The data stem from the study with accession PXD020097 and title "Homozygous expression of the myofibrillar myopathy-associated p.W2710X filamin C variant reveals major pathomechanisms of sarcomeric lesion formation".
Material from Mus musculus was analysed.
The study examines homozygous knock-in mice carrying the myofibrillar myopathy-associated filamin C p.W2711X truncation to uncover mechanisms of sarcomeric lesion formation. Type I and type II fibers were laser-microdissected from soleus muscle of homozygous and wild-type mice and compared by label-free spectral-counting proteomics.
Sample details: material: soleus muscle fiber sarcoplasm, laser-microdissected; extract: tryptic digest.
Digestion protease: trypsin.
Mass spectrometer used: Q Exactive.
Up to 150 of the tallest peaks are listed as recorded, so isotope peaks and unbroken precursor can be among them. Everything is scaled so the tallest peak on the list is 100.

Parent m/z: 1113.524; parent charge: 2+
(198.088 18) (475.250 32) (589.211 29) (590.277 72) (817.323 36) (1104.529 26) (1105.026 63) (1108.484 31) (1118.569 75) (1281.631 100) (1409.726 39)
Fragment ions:
- y11, 1281.631
- y10, 1118.569
- y5, 590.277
- precursor-H2O²⁺ isotope, 1105.026
- y12, 1409.726
- b7, 817.323
- y4, 475.250
- b9, 1108.484
- b5, 589.211
- precursor-H2O²⁺, 1104.529
- b2-H2O, 198.088
Proposed peptide: (cam)-GTEDELDKYSEALKDAQEK [35%]